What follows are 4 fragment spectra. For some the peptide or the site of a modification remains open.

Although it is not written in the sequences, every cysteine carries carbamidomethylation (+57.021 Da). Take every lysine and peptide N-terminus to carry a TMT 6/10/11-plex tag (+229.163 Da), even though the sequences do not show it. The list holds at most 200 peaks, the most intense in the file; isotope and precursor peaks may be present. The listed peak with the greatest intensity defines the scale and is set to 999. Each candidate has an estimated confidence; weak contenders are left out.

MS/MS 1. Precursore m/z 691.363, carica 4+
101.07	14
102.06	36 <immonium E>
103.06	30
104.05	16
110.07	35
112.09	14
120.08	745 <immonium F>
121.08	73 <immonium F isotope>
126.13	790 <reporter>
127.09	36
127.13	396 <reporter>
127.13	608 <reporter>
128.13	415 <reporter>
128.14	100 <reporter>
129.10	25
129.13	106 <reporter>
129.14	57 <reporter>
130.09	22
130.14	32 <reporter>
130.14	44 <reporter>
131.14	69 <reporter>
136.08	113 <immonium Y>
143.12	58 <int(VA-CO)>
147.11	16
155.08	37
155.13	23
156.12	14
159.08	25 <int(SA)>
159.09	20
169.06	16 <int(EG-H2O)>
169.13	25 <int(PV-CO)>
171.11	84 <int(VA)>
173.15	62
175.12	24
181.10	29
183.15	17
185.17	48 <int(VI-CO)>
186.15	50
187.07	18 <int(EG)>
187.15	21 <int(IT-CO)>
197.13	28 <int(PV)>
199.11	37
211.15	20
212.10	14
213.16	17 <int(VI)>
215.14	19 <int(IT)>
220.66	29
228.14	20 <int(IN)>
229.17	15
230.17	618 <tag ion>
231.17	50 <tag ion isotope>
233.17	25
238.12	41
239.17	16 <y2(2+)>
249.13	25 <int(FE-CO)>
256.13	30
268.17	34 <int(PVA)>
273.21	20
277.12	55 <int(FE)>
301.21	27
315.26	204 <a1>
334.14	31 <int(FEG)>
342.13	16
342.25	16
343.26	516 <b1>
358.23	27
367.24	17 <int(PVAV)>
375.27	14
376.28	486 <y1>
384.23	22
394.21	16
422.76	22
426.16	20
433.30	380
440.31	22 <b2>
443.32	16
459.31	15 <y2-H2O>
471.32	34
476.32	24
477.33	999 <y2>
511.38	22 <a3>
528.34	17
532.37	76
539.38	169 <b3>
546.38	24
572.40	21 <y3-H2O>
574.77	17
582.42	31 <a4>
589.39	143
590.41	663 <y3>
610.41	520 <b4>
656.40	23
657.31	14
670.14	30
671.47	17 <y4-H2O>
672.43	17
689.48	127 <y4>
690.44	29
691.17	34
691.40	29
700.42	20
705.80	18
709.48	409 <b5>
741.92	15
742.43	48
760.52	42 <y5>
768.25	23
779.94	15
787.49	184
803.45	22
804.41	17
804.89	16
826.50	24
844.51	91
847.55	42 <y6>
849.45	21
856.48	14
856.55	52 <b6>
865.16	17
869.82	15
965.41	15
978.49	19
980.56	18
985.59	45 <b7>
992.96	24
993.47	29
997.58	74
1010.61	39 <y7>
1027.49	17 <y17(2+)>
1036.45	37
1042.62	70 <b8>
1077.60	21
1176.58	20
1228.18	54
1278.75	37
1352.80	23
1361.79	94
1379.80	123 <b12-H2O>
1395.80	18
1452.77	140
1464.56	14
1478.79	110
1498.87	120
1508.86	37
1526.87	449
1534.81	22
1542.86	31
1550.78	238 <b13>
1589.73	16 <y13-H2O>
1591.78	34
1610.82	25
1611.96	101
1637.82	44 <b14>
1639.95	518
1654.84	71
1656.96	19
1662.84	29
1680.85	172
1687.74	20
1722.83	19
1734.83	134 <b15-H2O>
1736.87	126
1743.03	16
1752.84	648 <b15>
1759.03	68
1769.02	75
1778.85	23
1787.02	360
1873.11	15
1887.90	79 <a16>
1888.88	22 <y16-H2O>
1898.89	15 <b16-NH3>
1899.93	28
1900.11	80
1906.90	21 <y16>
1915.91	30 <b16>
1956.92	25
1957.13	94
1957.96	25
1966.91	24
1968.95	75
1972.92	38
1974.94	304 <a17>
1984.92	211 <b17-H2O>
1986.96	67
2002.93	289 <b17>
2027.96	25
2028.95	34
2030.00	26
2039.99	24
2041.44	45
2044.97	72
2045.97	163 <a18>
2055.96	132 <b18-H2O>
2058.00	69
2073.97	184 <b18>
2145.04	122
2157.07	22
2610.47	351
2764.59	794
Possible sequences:
#1 IPVAVFEGINAGDSDYSAVITK + a calcium ion in place of two protons (+37.947 Da) (site open) (90%)
Source protein: ABC-type transporter, periplasmic component: HAAT family (livK1, Q0K8G3)

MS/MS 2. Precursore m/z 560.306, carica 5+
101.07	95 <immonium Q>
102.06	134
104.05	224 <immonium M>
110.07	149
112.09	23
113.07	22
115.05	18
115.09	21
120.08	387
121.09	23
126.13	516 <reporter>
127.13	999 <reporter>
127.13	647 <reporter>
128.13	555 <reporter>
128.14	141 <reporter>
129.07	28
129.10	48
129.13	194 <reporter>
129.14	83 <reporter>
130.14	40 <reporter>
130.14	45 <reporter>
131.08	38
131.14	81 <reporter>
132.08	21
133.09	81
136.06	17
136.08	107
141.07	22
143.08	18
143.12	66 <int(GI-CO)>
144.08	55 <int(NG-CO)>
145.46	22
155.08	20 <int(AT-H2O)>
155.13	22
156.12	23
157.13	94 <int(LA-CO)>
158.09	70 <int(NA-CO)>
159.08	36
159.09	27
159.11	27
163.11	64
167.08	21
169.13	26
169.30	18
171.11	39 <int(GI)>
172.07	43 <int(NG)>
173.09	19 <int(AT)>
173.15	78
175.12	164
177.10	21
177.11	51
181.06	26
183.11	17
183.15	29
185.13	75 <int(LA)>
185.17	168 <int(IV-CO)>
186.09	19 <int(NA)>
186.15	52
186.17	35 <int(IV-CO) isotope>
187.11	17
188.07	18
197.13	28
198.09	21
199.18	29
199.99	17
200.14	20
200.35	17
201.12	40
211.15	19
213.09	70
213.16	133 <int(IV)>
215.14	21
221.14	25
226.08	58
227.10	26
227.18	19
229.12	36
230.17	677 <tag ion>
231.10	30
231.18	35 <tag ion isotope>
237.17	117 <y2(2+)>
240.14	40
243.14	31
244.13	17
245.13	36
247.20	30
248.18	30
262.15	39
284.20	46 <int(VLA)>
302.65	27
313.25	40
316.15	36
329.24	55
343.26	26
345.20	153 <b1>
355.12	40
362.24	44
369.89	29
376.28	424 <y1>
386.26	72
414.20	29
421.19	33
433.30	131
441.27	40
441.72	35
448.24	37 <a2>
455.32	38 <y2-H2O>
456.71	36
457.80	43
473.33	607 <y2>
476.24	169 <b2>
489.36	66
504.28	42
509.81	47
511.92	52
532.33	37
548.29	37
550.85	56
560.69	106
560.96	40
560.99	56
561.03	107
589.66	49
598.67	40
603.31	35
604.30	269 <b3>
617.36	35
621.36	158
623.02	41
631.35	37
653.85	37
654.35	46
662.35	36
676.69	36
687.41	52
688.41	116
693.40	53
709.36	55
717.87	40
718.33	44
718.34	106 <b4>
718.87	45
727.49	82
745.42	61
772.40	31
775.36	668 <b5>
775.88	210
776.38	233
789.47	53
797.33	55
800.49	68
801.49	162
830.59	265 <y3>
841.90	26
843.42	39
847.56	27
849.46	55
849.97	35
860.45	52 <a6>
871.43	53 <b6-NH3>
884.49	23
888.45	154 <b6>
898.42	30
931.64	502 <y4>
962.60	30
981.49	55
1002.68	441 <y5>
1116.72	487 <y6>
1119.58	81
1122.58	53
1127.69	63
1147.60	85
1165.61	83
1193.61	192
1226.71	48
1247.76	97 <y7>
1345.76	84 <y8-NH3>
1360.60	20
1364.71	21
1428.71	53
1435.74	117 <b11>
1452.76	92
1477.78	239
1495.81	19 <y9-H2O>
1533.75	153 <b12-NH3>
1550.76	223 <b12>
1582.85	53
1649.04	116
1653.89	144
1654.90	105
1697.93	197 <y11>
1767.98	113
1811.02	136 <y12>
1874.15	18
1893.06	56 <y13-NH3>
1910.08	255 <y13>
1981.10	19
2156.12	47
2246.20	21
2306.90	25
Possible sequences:
#1 DMQNGIVLAIEDMNATKPK, carrying a sodium ion in place of a proton (+21.982 Da) at an undetermined site (90%)
Source protein: ABC-type transporter, periplasmic component: HAAT family (H16_A3630, Q0K5N4)

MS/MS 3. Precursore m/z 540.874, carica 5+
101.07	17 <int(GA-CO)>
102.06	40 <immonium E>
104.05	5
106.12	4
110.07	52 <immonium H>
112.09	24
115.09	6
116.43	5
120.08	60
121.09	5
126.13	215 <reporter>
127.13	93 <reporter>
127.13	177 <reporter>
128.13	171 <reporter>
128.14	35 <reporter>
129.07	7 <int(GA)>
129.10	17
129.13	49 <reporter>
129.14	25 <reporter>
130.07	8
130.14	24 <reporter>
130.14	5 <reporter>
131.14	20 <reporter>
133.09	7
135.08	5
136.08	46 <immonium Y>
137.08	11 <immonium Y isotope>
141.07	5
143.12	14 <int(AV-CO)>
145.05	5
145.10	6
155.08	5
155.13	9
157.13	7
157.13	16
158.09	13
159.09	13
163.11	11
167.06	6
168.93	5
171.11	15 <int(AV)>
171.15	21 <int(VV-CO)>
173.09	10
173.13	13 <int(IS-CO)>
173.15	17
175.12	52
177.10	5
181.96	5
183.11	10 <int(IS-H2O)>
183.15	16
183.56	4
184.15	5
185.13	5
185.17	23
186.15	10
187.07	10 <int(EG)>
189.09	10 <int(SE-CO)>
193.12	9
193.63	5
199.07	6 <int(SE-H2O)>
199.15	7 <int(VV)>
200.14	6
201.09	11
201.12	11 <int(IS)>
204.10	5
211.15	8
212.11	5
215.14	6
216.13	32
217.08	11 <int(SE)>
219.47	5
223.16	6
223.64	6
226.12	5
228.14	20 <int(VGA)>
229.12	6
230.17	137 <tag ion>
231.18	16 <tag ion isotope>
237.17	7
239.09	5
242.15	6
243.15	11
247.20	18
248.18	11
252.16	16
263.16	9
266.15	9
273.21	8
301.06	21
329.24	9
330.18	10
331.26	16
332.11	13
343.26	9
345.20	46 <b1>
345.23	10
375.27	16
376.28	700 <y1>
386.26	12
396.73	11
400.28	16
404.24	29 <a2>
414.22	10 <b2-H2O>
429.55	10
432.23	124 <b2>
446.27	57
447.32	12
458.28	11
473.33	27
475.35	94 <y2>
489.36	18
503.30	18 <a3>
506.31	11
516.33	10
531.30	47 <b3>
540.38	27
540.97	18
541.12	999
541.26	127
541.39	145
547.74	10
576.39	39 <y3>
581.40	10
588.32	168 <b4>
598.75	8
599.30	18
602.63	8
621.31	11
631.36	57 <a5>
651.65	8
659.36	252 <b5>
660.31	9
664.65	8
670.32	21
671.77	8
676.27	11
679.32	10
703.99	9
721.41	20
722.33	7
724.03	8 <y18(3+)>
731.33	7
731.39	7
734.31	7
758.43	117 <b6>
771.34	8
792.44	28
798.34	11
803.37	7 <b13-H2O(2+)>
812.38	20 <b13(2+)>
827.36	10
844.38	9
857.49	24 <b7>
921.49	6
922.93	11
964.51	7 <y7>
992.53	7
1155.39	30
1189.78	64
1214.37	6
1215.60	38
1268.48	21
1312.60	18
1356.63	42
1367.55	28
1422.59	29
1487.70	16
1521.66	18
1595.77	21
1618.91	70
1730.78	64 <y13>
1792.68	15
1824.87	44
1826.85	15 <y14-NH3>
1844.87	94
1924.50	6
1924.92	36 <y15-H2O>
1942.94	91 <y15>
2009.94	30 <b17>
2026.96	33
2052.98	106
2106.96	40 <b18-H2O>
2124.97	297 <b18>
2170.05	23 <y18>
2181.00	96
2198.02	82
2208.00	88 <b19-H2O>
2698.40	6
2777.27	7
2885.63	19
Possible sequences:
#1 DSVGAVVLGEYEHISEGDTVK with a calcium ion in place of two protons (+37.947 Da) (unlocalised) (90%)
Source protein: ATP synthase subunit alpha (atpA, Q0K5M5)

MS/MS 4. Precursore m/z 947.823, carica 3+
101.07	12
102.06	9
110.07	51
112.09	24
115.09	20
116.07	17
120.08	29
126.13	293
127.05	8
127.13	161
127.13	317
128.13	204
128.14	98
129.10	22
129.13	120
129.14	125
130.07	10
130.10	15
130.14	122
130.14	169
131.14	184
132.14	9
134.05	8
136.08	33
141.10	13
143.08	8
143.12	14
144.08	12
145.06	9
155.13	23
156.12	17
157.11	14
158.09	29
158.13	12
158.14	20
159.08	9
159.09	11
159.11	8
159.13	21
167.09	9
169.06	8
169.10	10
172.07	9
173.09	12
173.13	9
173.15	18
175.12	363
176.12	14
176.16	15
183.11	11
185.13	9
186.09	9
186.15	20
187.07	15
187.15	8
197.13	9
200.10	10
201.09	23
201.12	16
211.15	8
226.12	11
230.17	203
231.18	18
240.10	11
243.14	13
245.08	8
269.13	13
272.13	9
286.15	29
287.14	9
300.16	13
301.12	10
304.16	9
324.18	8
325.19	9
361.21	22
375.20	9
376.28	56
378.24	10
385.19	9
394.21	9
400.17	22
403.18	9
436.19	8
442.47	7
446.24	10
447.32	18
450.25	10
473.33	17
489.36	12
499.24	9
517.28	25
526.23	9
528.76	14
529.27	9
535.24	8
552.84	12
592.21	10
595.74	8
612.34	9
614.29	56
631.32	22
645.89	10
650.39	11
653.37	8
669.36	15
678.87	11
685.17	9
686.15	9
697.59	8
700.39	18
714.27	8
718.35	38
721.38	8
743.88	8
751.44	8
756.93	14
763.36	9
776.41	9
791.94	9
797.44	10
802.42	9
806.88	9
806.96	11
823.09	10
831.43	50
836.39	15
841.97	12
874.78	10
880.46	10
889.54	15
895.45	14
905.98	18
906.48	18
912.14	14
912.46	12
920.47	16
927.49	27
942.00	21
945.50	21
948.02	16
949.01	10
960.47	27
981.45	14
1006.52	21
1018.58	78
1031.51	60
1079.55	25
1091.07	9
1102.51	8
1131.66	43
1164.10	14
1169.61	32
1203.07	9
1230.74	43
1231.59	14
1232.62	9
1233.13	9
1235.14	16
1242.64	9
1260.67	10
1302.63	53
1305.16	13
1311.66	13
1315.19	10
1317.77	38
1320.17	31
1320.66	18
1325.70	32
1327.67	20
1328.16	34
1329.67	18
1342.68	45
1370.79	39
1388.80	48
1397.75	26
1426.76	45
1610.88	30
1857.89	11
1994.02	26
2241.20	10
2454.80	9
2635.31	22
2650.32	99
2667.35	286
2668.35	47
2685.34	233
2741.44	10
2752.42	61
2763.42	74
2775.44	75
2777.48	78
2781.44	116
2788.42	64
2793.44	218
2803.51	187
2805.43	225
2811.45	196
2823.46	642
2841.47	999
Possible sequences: unidentified

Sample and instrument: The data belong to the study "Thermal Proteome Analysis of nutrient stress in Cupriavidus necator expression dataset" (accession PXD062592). This sample is of Cupriavidus necator H16 origin. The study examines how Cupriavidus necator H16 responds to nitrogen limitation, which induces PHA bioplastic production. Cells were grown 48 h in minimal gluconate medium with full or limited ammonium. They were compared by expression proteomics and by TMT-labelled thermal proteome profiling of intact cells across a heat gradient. Protease used: trypsin. Instrument | Q Exactive. Multiply charged fragments may be listed at their singly charged m/z, since the data were charge-deconvoluted.